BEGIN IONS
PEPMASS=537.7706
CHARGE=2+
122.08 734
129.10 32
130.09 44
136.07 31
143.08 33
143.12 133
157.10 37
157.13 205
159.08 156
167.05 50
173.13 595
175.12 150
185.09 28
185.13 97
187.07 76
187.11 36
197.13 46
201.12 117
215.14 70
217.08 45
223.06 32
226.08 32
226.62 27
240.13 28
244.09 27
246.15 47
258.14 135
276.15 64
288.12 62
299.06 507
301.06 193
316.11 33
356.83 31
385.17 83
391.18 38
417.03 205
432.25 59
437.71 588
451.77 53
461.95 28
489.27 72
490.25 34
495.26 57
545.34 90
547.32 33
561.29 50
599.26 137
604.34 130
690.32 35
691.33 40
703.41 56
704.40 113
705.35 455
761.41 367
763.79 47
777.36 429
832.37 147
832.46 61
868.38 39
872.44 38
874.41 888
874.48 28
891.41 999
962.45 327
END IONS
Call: SLPSEAVDEK
Estimated probability: 99%
Modifications: none
Monoisotopic mass: 1073.5241 Da
Precursor mass error: +2.4 ppm
Matched intensity: 34%
Backbone bonds with an ion: 7 of 9
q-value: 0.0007
Precursor neutral mass: 1073.527 Da
Ions assigned: 874.41 y8 | 173.13 a2 | 437.71 y8(2+) | 777.36 y7 | 599.26 int. PSEAVD | 258.14 y2-H2O | 201.12 b2 | 385.17 int. PSEA | 276.15 y2 | 288.12 int. SEA | 561.29 y5 | 130.09 y1-NH3 | 391.18 y3 | 690.32 y6 | 490.25 y4 | 129.10 y1-H2O

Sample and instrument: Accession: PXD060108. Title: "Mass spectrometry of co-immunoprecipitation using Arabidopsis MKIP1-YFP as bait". The analysed material came from Arabidopsis thaliana. The sample: strain: Col-0; extract: anti-YFP co-immunoprecipitate. The peptides result from digestion with trypsin. What were the spectra measured on? Q Exactive. Peaks come from MaxQuant's processed lists, in which most multiply charged fragments are given as 1+.